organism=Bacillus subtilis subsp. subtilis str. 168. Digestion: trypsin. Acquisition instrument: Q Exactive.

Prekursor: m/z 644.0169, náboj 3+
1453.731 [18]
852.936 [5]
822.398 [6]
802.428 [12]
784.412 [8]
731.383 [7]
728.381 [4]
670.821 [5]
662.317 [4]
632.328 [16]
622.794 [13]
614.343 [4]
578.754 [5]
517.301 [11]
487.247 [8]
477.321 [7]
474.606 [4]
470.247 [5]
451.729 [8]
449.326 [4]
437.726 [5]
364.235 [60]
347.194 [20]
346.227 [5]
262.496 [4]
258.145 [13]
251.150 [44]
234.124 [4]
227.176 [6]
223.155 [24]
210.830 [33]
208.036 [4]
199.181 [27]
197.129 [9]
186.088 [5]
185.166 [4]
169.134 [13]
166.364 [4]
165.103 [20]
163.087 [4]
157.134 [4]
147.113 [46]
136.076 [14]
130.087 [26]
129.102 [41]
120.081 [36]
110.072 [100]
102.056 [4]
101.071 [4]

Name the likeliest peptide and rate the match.
ILHLLSQGEHAVN[Deamidated]GIAEK - 0.99

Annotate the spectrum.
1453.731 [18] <y14>
852.936 [5] <none>
822.398 [6] <none>
802.428 [12] <y8>
784.412 [8] <y8-H2O>
731.383 [7] <y7>
728.381 [4] <none>
670.821 [5] <y13^2>
662.317 [4] <y13-NH3^2>
632.328 [16] <y6>
622.794 [13] <none>
614.343 [4] <none>
578.754 [5] <none>
517.301 [11] <y5>
487.247 [8] <none>
477.321 [7] <b4>
474.606 [4] <none>
470.247 [5] <y9^2>
451.729 [8] <none>
449.326 [4] <a4>
437.726 [5] <none>
364.235 [60] <b3>
347.194 [20] <y3>
346.227 [5] <b3-H2O>
262.496 [4] <none>
258.145 [13] <y2-H2O>
251.150 [44] <internal LH>
234.124 [4] <none>
227.176 [6] <b2>
223.155 [24] <internal LH-CO>
210.830 [33] <none>
208.036 [4] <none>
199.181 [27] <a2>
197.129 [9] <none>
186.088 [5] <internal QG>
185.166 [4] <none>
169.134 [13] <none>
166.364 [4] <none>
165.103 [20] <none>
163.087 [4] <none>
157.134 [4] <none>
147.113 [46] <y1>
136.076 [14] <none>
130.087 [26] <y1-NH3>
129.102 [41] <y1-H2O>
120.081 [36] <none>
110.072 [100] <immonium H>
102.056 [4] <immonium E>
101.071 [4] <immonium Q>

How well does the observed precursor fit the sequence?
We calculate m/z 644.0179, so the error is -1.6 ppm.